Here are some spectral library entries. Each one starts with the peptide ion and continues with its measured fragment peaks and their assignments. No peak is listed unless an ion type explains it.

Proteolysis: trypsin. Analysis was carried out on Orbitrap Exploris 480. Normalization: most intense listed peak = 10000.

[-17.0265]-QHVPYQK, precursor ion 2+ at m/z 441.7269
mz[101.071]=989 [Q immonium];
mz[110.071]=695 [H immonium];
mz[129.102]=2231 [y1-18];
mz[130.086]=1003 [y1-17];
mz[136.076]=749 [Y immonium];
mz[147.113]=1168 [y1];
mz[197.129]=124 [internal VP];
mz[221.103]=2725 [a2];
mz[233.129]=870 [internal PY-28];
mz[249.098]=10000 [b2];
mz[257.161]=935 [y2-18];
mz[258.145]=1471 [y2-17];
mz[261.124]=1064 [internal PY];
mz[275.172]=1136 [y2];
mz[292.130]=352 [internal YQ];
mz[320.173]=598 [a3];
mz[348.167]=2063 [b3];
mz[389.182]=1277 [internal PYQ];
mz[438.236]=876 [y3];
mz[445.220]=331 [b4];
mz[488.253]=138 [internal VPYQ];
mz[517.280]=115 [y4-18];
mz[518.263]=492 [y4-17];
mz[535.288]=3357 [y4];
mz[617.333]=107 [y5-17];
mz[634.357]=683 [y5]
P(correct): 99%

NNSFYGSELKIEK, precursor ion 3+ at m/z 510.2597
mz[102.055]=1011 [E immonium];
mz[120.080]=5234 [F immonium];
mz[129.102]=3848 [y1-18];
mz[130.086]=1516 [y1-17];
mz[136.075]=10000 [Y immonium];
mz[145.061]=596 [internal GS];
mz[147.113]=2440 [y1];
mz[174.087]=274 [internal NS-28];
mz[184.071]=3145 [internal NS-18];
mz[193.098]=363 [internal YG-28];
mz[201.098]=635 [a2];
mz[202.082]=469 [internal NS];
mz[207.113]=4094 [internal SF-28];
mz[212.066]=2827 [b2-17];
mz[221.091]=815 [internal YG];
mz[229.093]=2273 [b2];
mz[235.108]=985 [internal SF];
mz[242.186]=776 [internal LK];
mz[243.133]=293 [internal EL];
mz[256.093]=457 [internal GSE-18];
mz[258.146]=1010 [y2-18];
mz[274.103]=652 [internal GSE];
mz[276.154]=1302 [y2];
mz[283.143]=2024 [internal FY-28];
mz[298.116]=492 [b3-18];
mz[299.098]=861 [b3-17];
mz[308.122]=294 [internal YGS];
mz[311.138]=427 [internal FY];
mz[315.711]=897 [y5(2+)];
mz[316.125]=514 [b3];
mz[331.141]=604 [internal NSF-18];
mz[349.148]=286 [internal NSF];
mz[371.228]=845 [y3-18];
mz[387.187]=668 [internal GSEL];
mz[389.240]=1139 [y3];
mz[414.746]=279 [y7-18(2+)];
mz[423.749]=927 [y7(2+)];
mz[452.260]=4409 [y8(2+)];
mz[517.334]=1740 [y4];
mz[524.787]=555 [y9-18(2+)];
mz[533.791]=4729 [y9(2+)];
mz[607.328]=687 [y10(2+)];
mz[630.418]=1764 [y5];
mz[759.457]=972 [y6];
mz[846.491]=1938 [y7];
mz[885.503]=656 [y8-18];
mz[903.511]=6104 [y8];
mz[1048.567]=283 [y9-18];
mz[1066.577]=2537 [y9]
P(correct): 99%

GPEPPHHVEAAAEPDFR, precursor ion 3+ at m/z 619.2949
mz[102.055]=1764 [E immonium];
mz[110.071]=2189 [H immonium];
mz[115.086]=399 [internal AA-28];
mz[120.080]=364 [F immonium];
mz[127.086]=8833 [a2];
mz[143.081]=387 [internal AA];
mz[155.081]=9092 [b2];
mz[175.119]=3474 [y1];
mz[199.107]=745 [internal PE-28];
mz[201.087]=425 [internal EA];
mz[209.092]=418 [internal PE-18];
mz[209.139]=342 [internal HV-28];
mz[213.086]=971 [internal PD];
mz[227.103]=1219 [internal PE];
mz[235.118]=923 [internal PH];
mz[237.133]=410 [internal HV];
mz[256.129]=1161 [a3];
mz[266.113]=656 [b3-18];
mz[267.637]=841 [y4(2+)];
mz[275.124]=749 [internal HH];
mz[284.123]=2251 [b3];
mz[305.160]=403 [y2-17];
mz[322.187]=10000 [y2];
mz[332.172]=492 [internal PPH];
mz[426.210]=388 [b8(2+)];
mz[437.214]=408 [y3];
mz[469.229]=908 [internal PPHH];
mz[490.732]=521 [b9(2+)];
mz[517.240]=630 [y4-17];
mz[526.248]=734 [b10(2+)];
mz[534.266]=3613 [y4];
mz[561.767]=468 [b11(2+)];
mz[568.299]=573 [internal PPHHV];
mz[621.298]=1027 [y11(2+)];
mz[663.309]=1110 [y5];
mz[689.826]=1338 [y12(2+)];
mz[697.342]=944 [internal PPHHVE];
mz[734.344]=1968 [y6];
mz[738.356]=1221 [y13(2+)];
mz[752.348]=479 [b7];
mz[777.873]=342 [y14-18(2+)];
mz[786.879]=5767 [y14(2+)];
mz[805.381]=1672 [y7];
mz[842.397]=1017 [y15-18(2+)];
mz[842.894]=1157 [y15-17(2+)];
mz[851.411]=786 [b8];
mz[876.419]=1967 [y8];
mz[1005.461]=2944 [y9];
mz[1104.530]=2418 [y10];
mz[1241.590]=1373 [y11];
mz[1378.645]=508 [y12]
P(correct): 99%

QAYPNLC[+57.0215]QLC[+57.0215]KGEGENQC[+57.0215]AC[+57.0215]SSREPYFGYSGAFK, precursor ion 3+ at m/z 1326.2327
mz[101.071]=963 [a1];
mz[120.081]=2634 [F immonium];
mz[129.102]=3100 [y1-18];
mz[130.086]=1894 [y1-17];
mz[136.076]=8654 [Y immonium];
mz[147.113]=3640 [y1];
mz[172.108]=4289 [a2];
mz[182.092]=2657 [b2-18];
mz[183.077]=1177 [b2-17];
mz[200.103]=8856 [b2];
mz[212.103]=4130 [internal PN];
mz[276.171]=552 [y2-18];
mz[294.181]=5356 [y2];
mz[325.187]=2065 [internal PNL];
mz[335.170]=731 [a3];
mz[345.155]=1914 [b3-18];
mz[346.139]=1386 [b3-17];
mz[363.166]=8705 [b3];
mz[365.218]=1036 [y3];
mz[375.165]=795 [internal YPN];
mz[402.181]=588 [internal LC[+57.0215]Q];
mz[422.239]=1982 [y4];
mz[485.216]=995 [internal PNLC[+57.0215]];
mz[488.251]=547 [internal YPNL];
mz[509.271]=3028 [y5];
mz[557.235]=1064 [b5-17];
mz[613.275]=1166 [internal PNLC[+57.0215]Q];
mz[669.338]=532 [b6-18];
mz[670.322]=2692 [b6-17];
mz[672.334]=960 [y6];
mz[687.348]=931 [b6];
mz[726.360]=1108 [internal PNLC[+57.0215]QL];
mz[729.359]=2500 [y7];
mz[798.376]=506 [y14(2+)];
mz[876.423]=1461 [y8];
mz[878.400]=918 [y15(2+)];
mz[913.905]=786 [y16(2+)];
mz[993.926]=639 [y17(2+)];
mz[1057.959]=515 [y18(2+)];
mz[1071.501]=798 [b9-17];
mz[1114.983]=1402 [y19(2+)];
mz[1136.525]=2706 [y10];
mz[1199.505]=637 [y21-17(2+)];
mz[1205.520]=7012 [y31(3+)];
mz[1208.000]=2006 [y21(2+)];
mz[1259.870]=2556 [y32(3+)];
mz[1272.518]=792 [y22(2+)];
mz[1292.544]=704 [y23-17(2+)];
mz[1301.043]=3361 [y23(2+)];
mz[1320.237]=1761 [p-18(3+)];
mz[1320.562]=10000 [p-17(3+)];
mz[1356.579]=620 [b23(2+)];
mz[1365.092]=1611 [y24(2+)];
mz[1412.580]=631 [b24-17(2+)];
mz[1436.600]=691 [y25-17(2+)];
mz[1445.106]=2453 [y25(2+)];
mz[1501.642]=1472 [y26(2+)];
mz[1557.162]=590 [y27-17(2+)];
mz[1565.669]=906 [y27(2+)];
mz[1637.178]=534 [y28-17(2+)];
mz[1645.683]=1742 [y28(2+)];
mz[1799.254]=779 [y31-17(2+)];
mz[1807.754]=2477 [y31(2+)]
P(correct): 90%

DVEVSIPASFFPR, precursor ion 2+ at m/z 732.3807
mz[102.055]=408 [E immonium];
mz[120.081]=286 [F immonium];
mz[169.096]=157 [internal PA];
mz[173.128]=104 [internal SI-28];
mz[175.120]=195 [y1];
mz[183.113]=194 [internal SI-18];
mz[183.149]=136 [internal IP-28];
mz[187.108]=3069 [a2];
mz[201.123]=493 [internal SI];
mz[211.109]=135 [internal VE-18];
mz[211.144]=143 [internal IP];
mz[215.102]=2881 [b2];
mz[229.118]=537 [internal VE];
mz[255.143]=254 [y2-17];
mz[256.129]=161 [internal PAS];
mz[272.171]=427 [y2];
mz[316.151]=413 [a3];
mz[344.145]=2771 [b3];
mz[402.213]=200 [y3-17];
mz[403.199]=154 [internal PASF];
mz[411.220]=377 [y7(2+)];
mz[419.240]=176 [y3];
mz[425.202]=167 [b4-18];
mz[443.213]=490 [b4];
mz[512.235]=859 [b5-18];
mz[530.247]=342 [b5];
mz[550.269]=208 [internal PASFF];
mz[566.309]=149 [y4];
mz[625.317]=102 [b6-18];
mz[653.342]=283 [y5];
mz[724.377]=229 [y6];
mz[803.420]=188 [y7-18];
mz[804.406]=312 [y7-17];
mz[821.430]=10000 [y7];
mz[934.514]=1064 [y8];
mz[1021.546]=3870 [y9];
mz[1120.614]=1174 [y10];
mz[1249.657]=482 [y11]
P(correct): 99%